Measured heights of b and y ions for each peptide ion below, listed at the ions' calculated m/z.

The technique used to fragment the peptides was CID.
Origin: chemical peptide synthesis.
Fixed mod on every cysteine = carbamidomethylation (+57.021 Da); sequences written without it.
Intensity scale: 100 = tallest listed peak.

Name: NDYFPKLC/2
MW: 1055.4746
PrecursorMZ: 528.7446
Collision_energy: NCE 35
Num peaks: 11
179.048 1 y(1)
230.077 25 b(2)
393.140 93 b(3)
414.210 2 y(6)^2+
420.228 4 y(3)
471.723 2 y(7)^2+
517.280 100 y(4)
540.209 27 b(4)
664.349 81 y(5)
827.412 48 y(6)
878.441 4 b(7)

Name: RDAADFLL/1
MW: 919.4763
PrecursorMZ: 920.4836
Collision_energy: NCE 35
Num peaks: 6
272.135 4 b(2)
343.172 2 b(3)
414.210 7 b(4)
529.237 100 b(5)
676.305 8 b(6)
789.389 16 b(7)

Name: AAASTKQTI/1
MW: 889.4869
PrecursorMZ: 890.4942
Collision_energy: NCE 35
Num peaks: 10
301.151 2 b(4)
402.198 8 b(5)
489.303 17 y(4)
530.293 26 b(6)
590.351 11 y(5)
658.352 100 b(7)
677.383 15 y(6)
748.420 18 y(7)
759.400 79 b(8)
819.457 1 y(8)

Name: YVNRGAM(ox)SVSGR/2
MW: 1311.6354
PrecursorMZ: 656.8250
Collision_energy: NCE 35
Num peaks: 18
319.172 36 y(3)
377.182 9 b(3)
418.241 27 y(4)
448.208 18 b(8)^2+
468.738 27 y(9)^2+
505.273 64 y(5)
533.283 73 b(4)
541.258 9 b(10)^2+
569.769 9 b(11)^2+
575.293 18 y(11)^2+
590.305 27 b(5)
723.345 18 y(7)
780.367 100 y(8)
808.377 27 b(7)
895.409 27 b(8)
994.477 73 b(9)
1081.510 18 b(10)
1138.531 55 b(11)

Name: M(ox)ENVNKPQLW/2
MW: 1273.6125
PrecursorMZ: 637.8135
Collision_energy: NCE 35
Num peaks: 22
205.097 18 y(1)
277.085 18 b(2)
318.181 27 y(2)
391.128 23 b(3)
415.197 1 b(7)^2+
446.240 2 y(3)
479.227 13 b(8)^2+
490.197 80 b(4)
499.775 2 y(8)^2+
535.769 100 b(9)^2+
543.293 76 y(4)
564.296 7 y(9)^2+
604.240 41 b(5)
671.388 27 y(5)
732.334 39 b(6)
785.430 67 y(6)
829.387 3 b(7)
884.499 25 y(7)
957.446 37 b(8)
998.542 28 y(8)
1070.530 41 b(9)
1127.584 1 y(9)

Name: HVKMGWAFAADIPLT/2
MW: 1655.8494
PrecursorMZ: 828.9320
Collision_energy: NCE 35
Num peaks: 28
330.202 26 y(3)
443.286 7 y(4)
479.242 2 b(8)^2+
496.270 2 b(4)
514.760 1 b(9)^2+
550.279 2 b(10)^2+
553.292 3 b(5)
558.313 1 y(5)
607.792 20 b(11)^2+
629.350 3 y(6)
664.334 24 b(12)^2+
700.388 5 y(7)
710.868 11 y(13)^2+
712.861 28 b(13)^2+
739.371 9 b(6)
760.403 14 y(14)^2+
769.403 73 b(14)^2+
810.408 31 b(7)
847.456 1 y(8)
918.493 2 y(9)
957.476 8 b(8)
1028.513 9 b(9)
1099.551 8 b(10)
1104.572 2 y(10)
1214.578 20 b(11)
1292.634 2 y(12)
1327.662 100 b(12)
1420.729 6 y(13)

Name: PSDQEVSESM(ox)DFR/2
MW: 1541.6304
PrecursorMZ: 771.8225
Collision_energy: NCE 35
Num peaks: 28
300.119 9 b(3)
322.187 47 y(2)
400.666 2 y(6)^2+
428.178 10 b(4)
437.214 5 y(3)
444.182 2 y(7)^2+
493.716 3 y(8)^2+
557.220 21 b(5)
558.237 3 y(9)^2+
584.250 6 y(4)
622.267 1 y(10)^2+
656.289 29 b(6)
671.282 32 y(5)
679.780 1 y(11)^2+
723.296 2 y(12)^2+
743.321 20 b(7)
800.324 16 y(6)
872.363 10 b(8)
887.356 100 y(7)
959.395 3 b(9)
986.425 49 y(8)
1106.431 2 b(10)
1115.467 20 y(9)
1221.458 45 b(11)
1243.526 9 y(10)
1358.553 9 y(11)
1368.526 3 b(12)
1445.585 5 y(12)

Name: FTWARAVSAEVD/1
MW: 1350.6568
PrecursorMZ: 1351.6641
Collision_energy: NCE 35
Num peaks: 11
506.240 2 b(4)
662.341 9 b(5)
733.378 3 b(6)
832.446 3 b(7)
917.469 4 y(9)
919.478 4 b(8)
990.516 9 b(9)
1103.548 9 y(10)
1119.558 100 b(10)
1204.596 2 y(11)
1218.627 52 b(11)

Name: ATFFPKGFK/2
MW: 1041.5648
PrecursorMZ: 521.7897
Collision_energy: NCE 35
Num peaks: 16
173.092 6 b(2)
288.679 1 y(5)^2+
294.181 1 y(2)
320.160 6 b(3)
351.203 7 y(3)
362.213 5 y(6)^2+
435.747 100 y(7)^2+
448.737 3 b(8)^2+
467.229 5 b(4)
479.298 3 y(4)
486.271 40 y(8)^2+
576.350 89 y(5)
723.419 55 y(6)
749.398 2 b(7)
870.487 56 y(7)
896.466 13 b(8)

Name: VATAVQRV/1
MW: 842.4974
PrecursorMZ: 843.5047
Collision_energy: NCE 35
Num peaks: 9
343.198 3 b(4)
402.246 1 y(3)
442.266 3 b(5)
501.314 1 y(4)
570.325 2 b(6)
572.352 2 y(5)
673.399 1 y(6)
726.426 18 b(7)
744.436 100 y(7)

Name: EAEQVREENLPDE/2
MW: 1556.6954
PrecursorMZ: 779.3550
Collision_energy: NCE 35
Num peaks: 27
263.087 2 y(2)
360.140 62 y(3)
458.188 2 b(4)
473.224 10 y(4)
486.225 1 b(8)^2+
501.230 1 y(8)^2+
543.247 8 b(9)^2+
550.765 1 y(9)^2+
557.257 3 b(5)
587.267 13 y(5)
599.789 6 b(10)^2+
614.794 18 y(10)^2+
648.315 19 b(11)^2+
679.315 2 y(11)^2+
705.828 34 b(12)^2+
713.358 9 b(6)
714.834 13 y(12)^2+
716.310 7 y(6)
842.400 3 b(7)
845.352 2 y(7)
971.443 6 b(8)
1001.453 10 y(8)
1085.486 9 b(9)
1100.522 2 y(9)
1198.570 100 b(10)
1228.580 1 y(10)
1295.623 8 b(11)

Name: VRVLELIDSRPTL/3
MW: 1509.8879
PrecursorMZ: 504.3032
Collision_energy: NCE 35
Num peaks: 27
233.150 1 y(2)
234.668 1 b(4)^2+
287.171 2 y(5)^2+
299.190 1 b(5)^2+
330.202 15 y(3)
344.685 9 y(6)^2+
355.245 11 b(3)
401.227 23 y(7)^2+
412.274 100 b(7)^2+
457.769 11 y(8)^2+
468.329 9 b(4)
469.787 35 b(8)^2+
486.303 54 y(4)
513.303 6 b(9)^2+
522.290 3 y(9)^2+
573.336 19 y(5)
578.832 1 y(10)^2+
591.354 49 b(10)^2+
597.372 6 b(5)
628.366 2 y(11)^2+
639.880 3 b(11)^2+
688.362 87 y(6)
690.404 18 b(12)^2+
706.417 17 y(12)^2+
710.456 51 b(6)
801.446 5 y(7)
823.540 6 b(7)

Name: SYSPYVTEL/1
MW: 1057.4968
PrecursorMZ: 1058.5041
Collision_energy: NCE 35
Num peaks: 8
461.261 8 y(4)
598.251 9 b(5)
624.324 1 y(5)
697.319 60 b(6)
721.377 100 y(6)
798.367 18 b(7)
808.409 51 y(7)
927.409 63 b(8)